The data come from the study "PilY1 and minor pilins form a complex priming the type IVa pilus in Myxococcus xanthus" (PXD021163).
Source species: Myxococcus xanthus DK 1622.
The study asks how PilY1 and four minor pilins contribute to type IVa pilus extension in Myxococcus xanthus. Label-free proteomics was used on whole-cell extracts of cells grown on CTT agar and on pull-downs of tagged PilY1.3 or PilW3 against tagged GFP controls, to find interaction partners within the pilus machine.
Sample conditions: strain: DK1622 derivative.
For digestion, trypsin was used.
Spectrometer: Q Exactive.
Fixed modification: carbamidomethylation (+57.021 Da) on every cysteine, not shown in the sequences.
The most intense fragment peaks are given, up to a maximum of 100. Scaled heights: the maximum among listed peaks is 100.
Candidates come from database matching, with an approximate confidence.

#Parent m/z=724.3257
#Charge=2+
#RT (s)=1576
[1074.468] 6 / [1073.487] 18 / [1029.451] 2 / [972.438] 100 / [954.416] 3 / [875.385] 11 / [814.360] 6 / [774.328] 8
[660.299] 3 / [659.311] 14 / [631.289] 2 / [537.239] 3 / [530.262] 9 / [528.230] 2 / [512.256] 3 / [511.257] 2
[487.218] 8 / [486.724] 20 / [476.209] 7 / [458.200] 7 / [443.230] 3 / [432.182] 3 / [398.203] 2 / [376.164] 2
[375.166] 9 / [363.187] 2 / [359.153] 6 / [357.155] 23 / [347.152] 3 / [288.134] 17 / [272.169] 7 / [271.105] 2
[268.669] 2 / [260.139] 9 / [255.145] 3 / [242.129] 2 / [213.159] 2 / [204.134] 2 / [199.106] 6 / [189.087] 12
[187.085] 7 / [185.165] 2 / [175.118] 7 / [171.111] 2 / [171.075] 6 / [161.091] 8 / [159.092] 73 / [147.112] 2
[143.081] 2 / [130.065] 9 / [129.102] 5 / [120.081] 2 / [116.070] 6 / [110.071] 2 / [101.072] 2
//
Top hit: STWTPTDESGNPR
Estimated confidence: 99%
Close rivals: none
Modifications: none | Theoretical neutral mass: 1446.6375 Da | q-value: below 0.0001 | Protein match: Pseudouridine synthase (rluB, Q1D5Q2) | Protein positions: 677-689 | Protein's organism: Myxococcus xanthus
Fragment annotation:
159.092	immonium W
161.091	a2
171.075	b2-H2O
171.111	internal-TP-CO
175.118	y1
189.087	b2
199.106	internal-TP
255.145	y2-NH3
260.139	internal-TW-CO
272.169	y2
288.134	internal-TW
357.155	b3-H2O
375.166	b3
443.230	y4
458.200	b4-H2O
476.209	b4
486.724	y9++
512.256	y5-H2O
530.262	y5
537.239	y10++
659.311	y6
774.328	y7
875.385	y8
954.416	y9-H2O
972.438	y9
1073.487	y10